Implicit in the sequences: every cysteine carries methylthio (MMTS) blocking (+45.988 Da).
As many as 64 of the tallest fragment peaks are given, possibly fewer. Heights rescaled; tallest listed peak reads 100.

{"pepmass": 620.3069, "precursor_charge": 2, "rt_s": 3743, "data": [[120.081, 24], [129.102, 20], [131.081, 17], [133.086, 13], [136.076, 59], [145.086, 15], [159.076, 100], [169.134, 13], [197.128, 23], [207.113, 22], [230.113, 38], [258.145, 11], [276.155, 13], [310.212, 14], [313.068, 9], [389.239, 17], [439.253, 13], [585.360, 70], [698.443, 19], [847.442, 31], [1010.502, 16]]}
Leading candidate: TGAYCIPVIEK, 0.99
Calculated monoisotopic mass: 1238.6039 Da | Precursor error: -3.8 ppm | Explained intensity: 87% | Backbone bonds with an ion: 7 of 10 | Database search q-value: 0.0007
Ion assignments:
- 129.102: y1-H2O
- 131.081: a2
- 136.076: imm Y
- 159.076: b2
- 169.134: internal PV-CO
- 197.128: internal PV
- 230.113: b3
- 258.145: y2-H2O
- 276.155: y2
- 310.212: internal IPV
- 313.068: internal YC
- 389.239: y3
- 439.253: internal PVIE
- 585.360: y5
- 698.443: y6
- 847.442: y7
- 1010.502: y8

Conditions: Organisms in this study: Caenorhabditis elegans and Homo sapiens. Conditions of this sample: material: whole worms; genotype: HA::PAQR-2 (endogenous tag); extract: anti-HA immunoprecipitate; method: Q Exactive HF, HCD. The enzyme used for digestion was trypsin. Fragment ions were generated by HCD.